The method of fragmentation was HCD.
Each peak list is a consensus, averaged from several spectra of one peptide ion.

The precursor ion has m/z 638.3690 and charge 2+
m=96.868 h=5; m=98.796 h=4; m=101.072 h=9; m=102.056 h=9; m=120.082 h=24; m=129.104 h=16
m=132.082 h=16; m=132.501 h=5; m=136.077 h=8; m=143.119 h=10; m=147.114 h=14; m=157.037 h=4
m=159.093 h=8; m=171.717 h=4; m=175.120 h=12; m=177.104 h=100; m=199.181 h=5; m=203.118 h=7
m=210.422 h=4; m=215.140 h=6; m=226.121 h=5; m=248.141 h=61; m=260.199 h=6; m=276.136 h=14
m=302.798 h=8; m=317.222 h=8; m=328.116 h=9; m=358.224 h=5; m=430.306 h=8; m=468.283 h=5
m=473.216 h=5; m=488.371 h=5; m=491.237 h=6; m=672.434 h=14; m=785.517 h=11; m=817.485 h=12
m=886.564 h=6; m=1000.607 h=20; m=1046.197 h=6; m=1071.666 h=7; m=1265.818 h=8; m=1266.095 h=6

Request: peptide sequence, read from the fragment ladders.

The precursor is at m/z 638.3690, its charge is 2+, and its neutral mass is 1274.723 Da.

y ladder as read from the C-terminus, with water plus a proton (19.018) as the base:
y1 147.114: +128.096 = K
y2 260.199: +113.085 = L/I
y3 317.222: +57.023 = G
y4 430.306: +113.084 = L/I
y6 672.434: +242.128 = a gap (could be E + L/I, or K + N, in either order)
y7 785.517: +113.083 = L/I
y8 886.564: +101.047 = T
y9 1000.607: +114.043 = N
How far from the last y ion to MH+? 275.12 = a gap (could be F + Q, or K + M(+15.99), in either order)

b fragments, read from the N-terminus, starting with one proton (1.007):
b2 276.136: +275.129 = a gap (could be F + Q, or K + M(+15.99), in either order)
b4 491.237: +215.101 = a gap (could be N + T, or Q + S, in either order)

Putting the steps together: {275.129}NTL{242.128}LGLK. This is not a full sequence. Read L as L or I.

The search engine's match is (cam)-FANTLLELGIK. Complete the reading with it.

- (cam)-FA: calculated 275.127, observed 275.129
- LE: calculated 242.127, observed 242.128
The peptide's calculated mass is 1274.723 Da.

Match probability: 0.99
Peak assignments: 102.06 immonium E, 120.08 immonium F, 129.10 y(1)-18, 147.11 y(1), 177.10 a(1), 215.14 TL internal, 248.14 a(2), 260.20 y(2), 276.14 b(2), 317.22 y(3), 430.31 y(4), 473.22 b(4)-18, 491.24 b(4), 672.43 y(6), 785.52 y(7), 886.56 y(8), 1000.61 y(9), 1071.67 y(10)